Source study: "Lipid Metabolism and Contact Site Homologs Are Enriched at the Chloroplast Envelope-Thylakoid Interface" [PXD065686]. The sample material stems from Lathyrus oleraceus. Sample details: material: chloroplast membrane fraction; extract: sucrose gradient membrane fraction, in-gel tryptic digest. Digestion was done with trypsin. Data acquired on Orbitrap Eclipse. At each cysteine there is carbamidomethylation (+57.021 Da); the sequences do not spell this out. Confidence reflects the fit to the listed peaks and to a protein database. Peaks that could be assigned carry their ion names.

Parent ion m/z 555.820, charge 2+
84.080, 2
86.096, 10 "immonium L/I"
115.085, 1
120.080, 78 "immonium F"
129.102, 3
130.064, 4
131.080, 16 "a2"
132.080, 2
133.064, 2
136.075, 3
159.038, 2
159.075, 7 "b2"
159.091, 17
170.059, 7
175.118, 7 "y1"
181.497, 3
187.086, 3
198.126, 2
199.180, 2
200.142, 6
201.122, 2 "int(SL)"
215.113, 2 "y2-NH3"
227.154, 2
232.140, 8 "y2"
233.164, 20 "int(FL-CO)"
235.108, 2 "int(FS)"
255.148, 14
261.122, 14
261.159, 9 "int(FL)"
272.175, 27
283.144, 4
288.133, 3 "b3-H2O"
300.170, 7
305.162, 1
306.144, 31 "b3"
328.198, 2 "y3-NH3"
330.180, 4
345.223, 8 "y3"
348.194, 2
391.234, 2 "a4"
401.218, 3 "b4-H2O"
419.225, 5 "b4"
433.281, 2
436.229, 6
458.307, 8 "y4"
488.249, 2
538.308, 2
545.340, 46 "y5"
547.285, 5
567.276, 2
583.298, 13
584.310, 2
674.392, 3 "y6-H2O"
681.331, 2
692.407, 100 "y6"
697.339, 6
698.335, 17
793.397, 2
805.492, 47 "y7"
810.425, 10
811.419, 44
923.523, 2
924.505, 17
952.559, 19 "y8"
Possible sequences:
1. SAFLFSLLGR, 99%
Modifications: none
Elemental formula: C53H83N13O13
Monoisotopic mass: 1109.6233 Da
Explained intensity: 62%
Order not shown by the fragments: S1-A2
Probably co-isolated: WLLNFGGFR (2+, m/z 555.30): b2 300.170, y4 436.229, y5 583.298, y6 697.339, y7 810.425